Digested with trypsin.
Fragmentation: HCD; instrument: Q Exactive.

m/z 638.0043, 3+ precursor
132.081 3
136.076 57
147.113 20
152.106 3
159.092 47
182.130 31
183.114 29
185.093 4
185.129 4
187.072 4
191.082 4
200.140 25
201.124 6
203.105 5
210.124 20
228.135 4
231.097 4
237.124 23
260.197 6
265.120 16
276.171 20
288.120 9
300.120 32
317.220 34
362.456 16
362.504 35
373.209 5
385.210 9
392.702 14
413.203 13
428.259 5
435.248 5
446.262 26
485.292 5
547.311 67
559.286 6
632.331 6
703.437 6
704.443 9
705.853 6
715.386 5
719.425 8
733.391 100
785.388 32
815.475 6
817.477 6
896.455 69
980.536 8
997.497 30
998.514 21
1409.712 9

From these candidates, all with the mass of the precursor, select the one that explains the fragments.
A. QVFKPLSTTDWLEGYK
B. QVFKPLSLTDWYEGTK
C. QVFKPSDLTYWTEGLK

C, namely QVFKPSDLTYWTEGLK. Matched b and y ions by option: 3 for A, 3 for B and 10 for C.

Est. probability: 99%
Assignments: [(733.391, "y6"), (896.455, "y7"), (547.311, "y5"), (136.076, "immonium Y"), (159.092, "immonium W"), (317.220, "y3"), (785.388, "b7-NH3"), (300.120, "internal PSD"), (997.497, "y8"), (446.262, "y4"), (200.140, "a2"), (237.124, "internal TY-CO"), (147.113, "y1"), (210.124, "b2-H2O"), (276.171, "internal FK"), (265.120, "internal TY"), (392.702, "b7-H2O^2"), (413.203, "internal PSDL"), (1409.712, "y12"), (288.120, "internal TEG"), (260.197, "y2"), (632.331, "p-NH3^3"), (485.292, "b4-H2O"), (715.386, "y6-H2O"), (203.105, "internal TE-CO"), (231.097, "internal TE"), (187.072, "internal EG"), (185.093, "internal PS"), (228.135, "b2")]